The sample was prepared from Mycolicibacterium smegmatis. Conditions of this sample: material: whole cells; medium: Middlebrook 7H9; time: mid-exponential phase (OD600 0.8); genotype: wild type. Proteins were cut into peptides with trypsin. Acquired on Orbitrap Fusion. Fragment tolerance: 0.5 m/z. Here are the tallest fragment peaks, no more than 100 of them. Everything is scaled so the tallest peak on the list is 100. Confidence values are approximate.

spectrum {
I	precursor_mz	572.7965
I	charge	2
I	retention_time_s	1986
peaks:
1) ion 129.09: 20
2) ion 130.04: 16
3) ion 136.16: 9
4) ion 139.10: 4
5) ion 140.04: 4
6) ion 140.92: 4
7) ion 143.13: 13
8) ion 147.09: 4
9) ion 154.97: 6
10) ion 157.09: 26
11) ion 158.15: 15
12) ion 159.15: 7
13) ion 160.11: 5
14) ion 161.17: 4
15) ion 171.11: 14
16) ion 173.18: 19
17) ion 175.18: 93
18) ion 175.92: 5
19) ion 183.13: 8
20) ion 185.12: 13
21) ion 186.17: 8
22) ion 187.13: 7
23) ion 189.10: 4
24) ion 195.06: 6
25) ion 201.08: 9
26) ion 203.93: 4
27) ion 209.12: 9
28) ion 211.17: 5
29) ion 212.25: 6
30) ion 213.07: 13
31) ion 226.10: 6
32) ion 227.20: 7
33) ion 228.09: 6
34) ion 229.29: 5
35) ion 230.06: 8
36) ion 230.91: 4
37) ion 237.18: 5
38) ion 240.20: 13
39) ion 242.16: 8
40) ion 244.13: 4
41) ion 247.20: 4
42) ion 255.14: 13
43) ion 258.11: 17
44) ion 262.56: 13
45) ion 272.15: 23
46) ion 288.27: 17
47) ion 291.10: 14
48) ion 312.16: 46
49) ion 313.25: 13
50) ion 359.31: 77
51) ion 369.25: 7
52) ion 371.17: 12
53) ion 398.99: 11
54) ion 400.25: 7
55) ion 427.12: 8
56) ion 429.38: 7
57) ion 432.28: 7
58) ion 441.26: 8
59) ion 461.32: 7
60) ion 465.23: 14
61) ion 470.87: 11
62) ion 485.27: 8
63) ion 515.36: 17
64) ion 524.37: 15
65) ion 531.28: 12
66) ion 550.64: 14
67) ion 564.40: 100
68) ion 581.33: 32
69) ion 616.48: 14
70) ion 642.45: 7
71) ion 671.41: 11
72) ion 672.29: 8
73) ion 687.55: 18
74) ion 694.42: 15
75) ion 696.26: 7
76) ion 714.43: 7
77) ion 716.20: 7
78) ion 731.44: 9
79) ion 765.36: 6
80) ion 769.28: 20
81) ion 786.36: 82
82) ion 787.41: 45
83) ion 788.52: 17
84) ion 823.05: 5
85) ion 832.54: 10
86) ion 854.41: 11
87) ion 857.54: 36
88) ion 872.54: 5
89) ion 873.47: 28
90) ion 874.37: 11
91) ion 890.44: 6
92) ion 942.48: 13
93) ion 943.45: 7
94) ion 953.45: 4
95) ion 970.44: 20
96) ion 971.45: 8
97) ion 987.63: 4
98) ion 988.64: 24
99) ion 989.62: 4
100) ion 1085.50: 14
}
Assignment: RDWAAADAIR
Probability: 99%
Next best: none
Chemical formula: C49H77N17O15
Mass error: -0.1 ppm
Matched intensity: 40%
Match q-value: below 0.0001
Neutral mass: 1143.578 Da
Peak labels:
- 175.18: y1
- 786.36: b7
- 359.31: y3
- 787.41: b7 iso1
- 857.54: b8
- 873.47: y8
- 157.09: y1-H2O
- 988.64: y9
- 272.15: b2
- 129.09: a1
- 970.44: b9
- 687.55: y7
- 288.27: y2
- 616.48: y6
- 255.14: b2-NH3
- 874.37: y8 iso1
- 671.41: b6
- 441.26: b3-NH3
- 244.13: a2
- 989.62: y9 iso1
- 953.45: b9-NH3